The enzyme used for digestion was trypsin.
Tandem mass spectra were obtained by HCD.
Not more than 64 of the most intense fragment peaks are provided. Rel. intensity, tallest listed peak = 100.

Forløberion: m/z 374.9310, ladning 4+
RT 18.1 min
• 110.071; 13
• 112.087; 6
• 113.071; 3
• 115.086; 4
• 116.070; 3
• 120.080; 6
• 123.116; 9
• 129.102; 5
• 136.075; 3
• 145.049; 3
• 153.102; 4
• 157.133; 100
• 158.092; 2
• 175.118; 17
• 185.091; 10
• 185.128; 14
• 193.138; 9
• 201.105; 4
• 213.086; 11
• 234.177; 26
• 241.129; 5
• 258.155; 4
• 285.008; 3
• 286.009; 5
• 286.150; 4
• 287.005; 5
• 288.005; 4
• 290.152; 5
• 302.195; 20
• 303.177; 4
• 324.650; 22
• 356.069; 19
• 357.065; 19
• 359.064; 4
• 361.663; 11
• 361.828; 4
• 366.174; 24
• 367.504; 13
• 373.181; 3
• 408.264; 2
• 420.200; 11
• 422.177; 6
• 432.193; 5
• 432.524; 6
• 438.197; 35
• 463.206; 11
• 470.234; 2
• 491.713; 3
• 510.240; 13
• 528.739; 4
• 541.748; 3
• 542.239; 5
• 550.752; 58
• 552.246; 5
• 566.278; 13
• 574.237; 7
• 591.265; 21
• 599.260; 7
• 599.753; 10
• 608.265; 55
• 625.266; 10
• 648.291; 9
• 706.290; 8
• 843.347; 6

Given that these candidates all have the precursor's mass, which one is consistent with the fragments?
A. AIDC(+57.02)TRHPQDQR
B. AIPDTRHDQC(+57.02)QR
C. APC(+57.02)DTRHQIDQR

B fits best. b and y ions matched to peaks: 4 for A, 12 for B and 2 for C.

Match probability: 99%
Peak assignments: immonium H (110.071), immonium R-17 (112.087), a2 (157.133), y1-17 (158.092), y1 (175.118), internal PD-28 (185.091), b2 (185.128), internal PD (213.086), internal TR (258.155), y2-17 (286.150), y2 (303.177), y8^3+ (367.504), internal DTR (373.181), y6^2+ (422.177), y10^3+ (438.197), y3 (463.206), internal PDTR (470.234), y7-17^2+ (491.713), internal DTRH (510.240), y8-18^2+ (541.748), y8-17^2+ (542.239), y8^2+ (550.752), y4-17 (574.237), y4 (591.265), y9-18^2+ (599.260), y9-17^2+ (599.753), y9^2+ (608.265), y5 (706.290), y6 (843.347)